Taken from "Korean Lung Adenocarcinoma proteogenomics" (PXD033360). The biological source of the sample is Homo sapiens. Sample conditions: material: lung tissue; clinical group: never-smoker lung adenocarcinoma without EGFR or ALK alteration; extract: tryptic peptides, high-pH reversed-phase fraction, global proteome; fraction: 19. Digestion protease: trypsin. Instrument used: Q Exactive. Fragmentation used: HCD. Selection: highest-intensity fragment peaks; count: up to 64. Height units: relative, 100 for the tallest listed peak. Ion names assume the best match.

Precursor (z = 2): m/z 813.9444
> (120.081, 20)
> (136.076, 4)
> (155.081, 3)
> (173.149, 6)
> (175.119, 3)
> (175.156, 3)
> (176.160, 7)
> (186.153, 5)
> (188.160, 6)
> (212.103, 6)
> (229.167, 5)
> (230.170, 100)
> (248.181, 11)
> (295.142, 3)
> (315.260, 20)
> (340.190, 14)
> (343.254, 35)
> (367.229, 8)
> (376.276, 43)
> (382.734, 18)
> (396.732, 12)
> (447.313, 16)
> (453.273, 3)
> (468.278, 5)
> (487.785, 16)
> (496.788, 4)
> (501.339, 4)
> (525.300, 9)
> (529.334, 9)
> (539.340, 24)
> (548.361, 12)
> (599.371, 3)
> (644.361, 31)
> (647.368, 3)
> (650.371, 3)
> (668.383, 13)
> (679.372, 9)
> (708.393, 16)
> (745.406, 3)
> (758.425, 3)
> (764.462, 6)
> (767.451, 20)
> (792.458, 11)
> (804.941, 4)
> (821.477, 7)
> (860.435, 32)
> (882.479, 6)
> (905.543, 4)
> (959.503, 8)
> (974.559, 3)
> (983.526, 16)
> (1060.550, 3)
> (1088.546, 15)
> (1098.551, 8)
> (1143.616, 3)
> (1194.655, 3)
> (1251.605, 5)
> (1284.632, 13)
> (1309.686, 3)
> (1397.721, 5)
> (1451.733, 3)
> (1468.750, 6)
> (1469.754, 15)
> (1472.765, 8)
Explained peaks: 376.28 [y1], 539.34 [y2], 668.38 [y3], 767.45 [y4], 882.48 [y5], 983.53 [y6], 1098.55 [y7], 1284.63 [y8], 343.25 [b1], 529.33 [b2], 644.36 [b3], 745.41 [b4], 860.44 [b5], 959.50 [b6], 1088.55 [b7], 1251.61 [b8], 650.37 [y3-H2O], 315.26 [a1], 501.34 [a2], 1060.55 [a7], 804.94 [p-H2O++], 136.08 [imm. Y], 230.17 [tag ion]
Proposed peptide: [+229.1629]-LWDTDVEYK[+229.1629]
Certainty: firm, 99%
Monoisotopic mass: 1625.8707 Da; Precursor mass error: +2.2 ppm; Explained intensity: 58%; Bonds covered: 8 of 8; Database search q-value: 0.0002; Order not fixed by the main ion series: none